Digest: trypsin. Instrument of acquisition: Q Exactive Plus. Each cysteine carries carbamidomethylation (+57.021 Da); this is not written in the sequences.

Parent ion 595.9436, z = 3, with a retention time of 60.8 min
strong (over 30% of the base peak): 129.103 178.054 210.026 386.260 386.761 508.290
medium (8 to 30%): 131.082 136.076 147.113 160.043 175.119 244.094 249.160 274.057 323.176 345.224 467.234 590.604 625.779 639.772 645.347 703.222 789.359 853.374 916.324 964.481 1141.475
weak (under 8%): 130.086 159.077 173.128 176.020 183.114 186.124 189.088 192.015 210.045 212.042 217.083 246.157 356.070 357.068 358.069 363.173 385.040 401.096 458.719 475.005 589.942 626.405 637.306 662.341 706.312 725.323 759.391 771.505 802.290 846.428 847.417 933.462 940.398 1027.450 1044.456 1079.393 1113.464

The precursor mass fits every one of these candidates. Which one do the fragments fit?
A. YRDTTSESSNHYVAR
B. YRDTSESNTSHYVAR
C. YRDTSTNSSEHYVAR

A

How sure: 99%
Assigned peaks: 508.290 = y4, 136.076 = immonium Y, 175.119 = y1, 1141.475 = b10, 345.224 = y3, 645.347 = y5, 323.176 = y5++, 639.772 = b11++, 853.374 = b7, 467.234 = y8++, 246.157 = y2, 725.323 = y13-NH3++, 933.462 = y8, 940.398 = b8, 458.719 = y8-NH3++, 846.428 = y7, 759.391 = y6, 589.942 = precursor-H2O+++, 1027.450 = b9, 637.306 = b5, 706.312 = b6-H2O